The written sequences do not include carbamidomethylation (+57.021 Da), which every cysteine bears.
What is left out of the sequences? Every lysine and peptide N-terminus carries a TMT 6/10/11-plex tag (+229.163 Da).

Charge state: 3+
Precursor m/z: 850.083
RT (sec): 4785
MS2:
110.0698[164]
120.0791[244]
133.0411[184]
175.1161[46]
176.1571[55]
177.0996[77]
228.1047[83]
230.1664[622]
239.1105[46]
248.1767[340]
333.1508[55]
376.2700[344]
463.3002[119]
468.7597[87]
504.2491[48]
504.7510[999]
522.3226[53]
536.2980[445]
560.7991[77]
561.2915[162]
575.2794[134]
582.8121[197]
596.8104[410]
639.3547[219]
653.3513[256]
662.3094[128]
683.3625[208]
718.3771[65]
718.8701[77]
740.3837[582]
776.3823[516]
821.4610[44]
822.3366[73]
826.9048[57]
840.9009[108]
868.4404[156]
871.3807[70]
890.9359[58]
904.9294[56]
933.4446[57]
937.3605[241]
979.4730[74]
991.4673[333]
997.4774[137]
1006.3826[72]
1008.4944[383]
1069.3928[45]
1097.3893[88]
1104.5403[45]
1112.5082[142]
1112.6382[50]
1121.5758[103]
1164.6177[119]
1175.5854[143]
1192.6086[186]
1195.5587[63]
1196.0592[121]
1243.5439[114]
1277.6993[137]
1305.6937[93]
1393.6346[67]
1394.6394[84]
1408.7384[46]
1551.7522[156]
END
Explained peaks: y1 376.2700 | y2 536.2980 | y3 683.3625 | y4 740.3837 | y5 868.4404 | y6 997.4774 | y7 1112.5082 | y8 1243.5439 | b6 1008.4944 | b6²⁺ 504.7510 | b7 1121.5758 | b7²⁺ 561.2915 | b8 1192.6086 | b8²⁺ 596.8104 | b9 1305.6937 | b9²⁺ 653.3513 | b10²⁺ 718.8701 | b11 1551.7522 | b11²⁺ 776.3823 | b12²⁺ 840.9009 | b13²⁺ 904.9294 | b14²⁺ 933.4446 | y6-H2O 979.4730 | b3-NH3 718.3771 | b6-NH3 991.4673 | b7-NH3 1104.5403 | b8-NH3 1175.5854 | a8 1164.6177 | a9 1277.6993 | internal QGF 333.1508 | imm(F) 120.0791 | imm(C(cam)) 133.0411 | whole tag 230.1664
Match: WYRTGDIALMDEQGFCK
Est. probability: 99%
Lower-ranked matches: none close
PTMs: only the fixed ones; Theoretical neutral mass: 2547.2656 Da; Matched intensity: 72%; Organism: Mus musculus; Neutral mass: 2547.227 Da; Stretches of unproven order: W1-D6

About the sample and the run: Taxonomy: Mus musculus. Proteins were digested with trypsin. The instrument in this experiment was Orbitrap Exploris 240; ions were fragmented by HCD.